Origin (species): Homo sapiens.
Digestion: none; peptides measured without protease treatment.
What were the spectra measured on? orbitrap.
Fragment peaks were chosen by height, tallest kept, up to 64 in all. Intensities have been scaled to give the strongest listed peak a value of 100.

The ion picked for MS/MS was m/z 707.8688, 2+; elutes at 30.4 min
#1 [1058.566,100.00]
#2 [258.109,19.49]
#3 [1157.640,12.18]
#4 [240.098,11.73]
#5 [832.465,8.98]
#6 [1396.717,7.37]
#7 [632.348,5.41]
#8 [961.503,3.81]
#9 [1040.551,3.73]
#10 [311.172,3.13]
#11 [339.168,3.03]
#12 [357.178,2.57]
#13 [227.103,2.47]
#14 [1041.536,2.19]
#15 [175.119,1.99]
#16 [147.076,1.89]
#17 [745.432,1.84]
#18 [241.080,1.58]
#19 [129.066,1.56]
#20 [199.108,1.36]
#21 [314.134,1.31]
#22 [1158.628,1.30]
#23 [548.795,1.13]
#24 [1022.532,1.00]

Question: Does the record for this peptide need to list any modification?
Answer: No modifications to list.

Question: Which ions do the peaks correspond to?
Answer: y1 +R at 175.119 | y5 at 632.348 | y6 +I at 745.432 | y7 +S at 832.465 | y8 +E at 961.503 | y9 +P at 1058.566 | b2 +EQ at 258.109 | b3 +V at 357.178 | y9-18 at 1040.551 | y9-17 at 1041.536 | b2-18 at 240.098 | b2-17 at 241.080 | b3-18 at 339.168 | int PE-28 at 199.108 | int PE at 227.103 | int PES at 314.134

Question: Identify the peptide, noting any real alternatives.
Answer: EQVPESISNQKR (0.99)